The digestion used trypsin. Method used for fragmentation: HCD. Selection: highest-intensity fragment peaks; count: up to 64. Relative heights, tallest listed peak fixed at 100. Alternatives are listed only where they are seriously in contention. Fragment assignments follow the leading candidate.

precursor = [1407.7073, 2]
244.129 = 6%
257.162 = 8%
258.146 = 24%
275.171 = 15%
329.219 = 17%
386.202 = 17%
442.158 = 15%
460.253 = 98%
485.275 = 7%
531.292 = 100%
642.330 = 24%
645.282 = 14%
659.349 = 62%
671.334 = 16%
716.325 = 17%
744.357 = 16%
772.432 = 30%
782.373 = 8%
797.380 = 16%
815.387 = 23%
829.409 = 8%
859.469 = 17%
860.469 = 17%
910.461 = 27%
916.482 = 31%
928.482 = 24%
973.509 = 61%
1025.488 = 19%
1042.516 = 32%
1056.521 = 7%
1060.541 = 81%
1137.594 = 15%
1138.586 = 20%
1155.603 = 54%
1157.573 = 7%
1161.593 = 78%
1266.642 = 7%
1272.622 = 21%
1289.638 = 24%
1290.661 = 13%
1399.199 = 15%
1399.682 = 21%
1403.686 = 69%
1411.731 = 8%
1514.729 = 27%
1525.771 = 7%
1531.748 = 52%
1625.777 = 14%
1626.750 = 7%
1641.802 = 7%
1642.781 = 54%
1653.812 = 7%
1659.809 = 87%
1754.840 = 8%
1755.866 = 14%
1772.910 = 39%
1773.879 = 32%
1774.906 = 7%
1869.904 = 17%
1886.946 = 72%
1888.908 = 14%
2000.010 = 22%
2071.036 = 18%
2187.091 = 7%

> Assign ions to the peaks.
y2 +QK 275.171 | y4 +GQ 460.253 | y5 +A 531.292 | y6 +Q 659.349 | y7 +L 772.432 | y8 +S 859.469 | y9 +G 916.482 | y10 +G 973.509 | y11 +S 1060.541 | y12 +T 1161.593 | y13 +Q 1289.638 | y14 +N 1403.686 | y15 +Q 1531.748 | y16 +Q 1659.809 | y17 +I 1772.910 | y18 +N 1886.946 | y19 +L 2000.010 | y20 +A 2071.036 | b3 +VSG 244.129 | b5 +LQ 485.275 | b8 +GSD 744.357 | b9 +A 815.387 | b10 +L 928.482 | b11 +N 1042.516 | b12 +I 1155.603 | b14 +QQ 1411.731 | b15 +N 1525.771 | b16 +Q 1653.812 | b17 +T 1754.840 | y2-H2O 257.162 | y2-NH3 258.146 | y3-NH3 386.202 | y6-NH3 642.330 | y13-NH3 1272.622 | y15-NH3 1514.729 | y16-H2O 1641.802 | y16-NH3 1642.781 | y17-NH3 1755.866 | y18-NH3 1869.904 | b9-H2O 797.380 | b10-H2O 910.461 | b11-NH3 1025.488 | b12-H2O 1137.594 | b12-NH3 1138.586 | b13-NH3 1266.642 | parent-NH3^2 1399.199 | y8 13C 860.469

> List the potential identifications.
VSGLQGSDALNIQQNQTSGGSLQAGQQK
Assignment confidence: confident

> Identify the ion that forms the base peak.
That's y5 at m/z 531.292, in other words the last 5 residues (AGQQK), charge 1+.

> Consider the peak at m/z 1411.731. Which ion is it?
The m/z 1411.731 peak is b14, meaning the first 14 residues (VSGLQGSDALNIQQ), charge 1+.

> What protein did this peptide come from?
Transcription factor Sp1 (SP1, P08047), residues 359 to 386.

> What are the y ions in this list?
y2, y4, y5, y6, y7, y8, y9, y10, y11, y12, y13, y14, y15, y16, y17, y18, y19 and y20.